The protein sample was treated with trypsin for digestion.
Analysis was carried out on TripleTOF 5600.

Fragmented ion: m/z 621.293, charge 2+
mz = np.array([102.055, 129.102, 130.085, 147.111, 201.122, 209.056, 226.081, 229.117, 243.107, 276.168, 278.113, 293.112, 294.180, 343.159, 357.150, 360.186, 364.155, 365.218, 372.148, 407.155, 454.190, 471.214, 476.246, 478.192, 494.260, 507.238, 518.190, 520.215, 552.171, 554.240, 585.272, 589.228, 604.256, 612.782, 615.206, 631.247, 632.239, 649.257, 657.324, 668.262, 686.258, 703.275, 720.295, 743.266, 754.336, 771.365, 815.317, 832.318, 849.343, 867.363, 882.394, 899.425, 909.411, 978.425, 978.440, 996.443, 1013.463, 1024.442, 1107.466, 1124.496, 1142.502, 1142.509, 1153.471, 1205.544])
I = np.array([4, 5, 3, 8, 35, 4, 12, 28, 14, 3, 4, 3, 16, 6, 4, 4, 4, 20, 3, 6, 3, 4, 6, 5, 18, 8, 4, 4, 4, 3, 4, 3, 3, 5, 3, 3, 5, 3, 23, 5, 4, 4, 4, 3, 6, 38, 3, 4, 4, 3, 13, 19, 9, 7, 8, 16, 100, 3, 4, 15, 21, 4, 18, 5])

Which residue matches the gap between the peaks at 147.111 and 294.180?
That is a gap of 147.069, so it matches phenylalanine (F) (residue mass 147.068).

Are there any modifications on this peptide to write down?
The answer is no.

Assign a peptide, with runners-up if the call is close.
1) VENQNYEAFK (confident)

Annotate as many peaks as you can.
Imm-E 102.055; y1-H2O 129.102; y1-NH3 130.085; y1 147.111; a2 201.122; b2 229.117; int NQ 243.107; y2-H2O 276.168; int NY 278.113; int YE 293.112; y2 294.180; b3 343.159; int NQN 357.150; y3 365.218; int ENQ 372.148; int NYE 407.155; b4-NH3 454.190; b4 471.214; y4-H2O 476.246; int NYEA 478.192; y4 494.260; y8++ 507.238; int NQNY 520.215; precursor-NH3++ 612.782; y5 657.324; y6-NH3 754.336; y6 771.365; y7-NH3 882.394; y7 899.425; y8-NH3 996.443; y8 1013.463; y9-H2O 1124.496; y9 1142.509

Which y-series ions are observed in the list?
y1, y2, y3, y4, y5, y6, y7, y8 and y9.